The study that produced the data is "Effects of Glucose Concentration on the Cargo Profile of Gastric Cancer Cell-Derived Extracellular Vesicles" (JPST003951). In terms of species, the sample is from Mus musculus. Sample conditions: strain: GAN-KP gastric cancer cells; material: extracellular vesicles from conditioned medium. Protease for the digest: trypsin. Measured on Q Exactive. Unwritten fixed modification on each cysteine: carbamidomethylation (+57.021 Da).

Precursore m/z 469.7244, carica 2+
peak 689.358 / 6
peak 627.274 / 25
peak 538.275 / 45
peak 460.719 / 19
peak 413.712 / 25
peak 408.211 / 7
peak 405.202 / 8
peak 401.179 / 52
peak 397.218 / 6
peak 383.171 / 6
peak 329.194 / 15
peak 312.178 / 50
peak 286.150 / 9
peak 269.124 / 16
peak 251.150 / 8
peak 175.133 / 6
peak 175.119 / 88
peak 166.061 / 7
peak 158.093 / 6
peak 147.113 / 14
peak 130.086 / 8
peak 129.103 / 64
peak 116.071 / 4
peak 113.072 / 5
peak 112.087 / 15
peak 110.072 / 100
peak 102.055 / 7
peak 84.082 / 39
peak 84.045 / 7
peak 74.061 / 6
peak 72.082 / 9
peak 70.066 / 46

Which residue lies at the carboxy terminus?
Residue: arginine (R).

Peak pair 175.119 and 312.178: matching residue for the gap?
That is a gap of 137.059, so it matches histidine (H) (residue mass 137.059).

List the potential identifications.
ERDPEHR, 99%

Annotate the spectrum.
- 70.066: imm(P)
- 84.045: imm(E-H2O)
- 102.055: a1
- 110.072: imm(H)
- 112.087: imm(R-NH3)
- 158.093: y1-NH3
- 175.119: y1
- 269.124: b2-NH3
- 286.150: b2
- 312.178: y2
- 383.171: b3-H2O
- 401.179: b3
- 405.202: y6++
- 460.719: p-H2O++
- 538.275: y4
- 627.274: b5

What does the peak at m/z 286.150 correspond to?
That peak, m/z 286.150, is b2: the first 2 residues (ER), charge 1+.

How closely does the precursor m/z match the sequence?
The theoretical m/z is 469.7256, which gives an error of -2.5 ppm.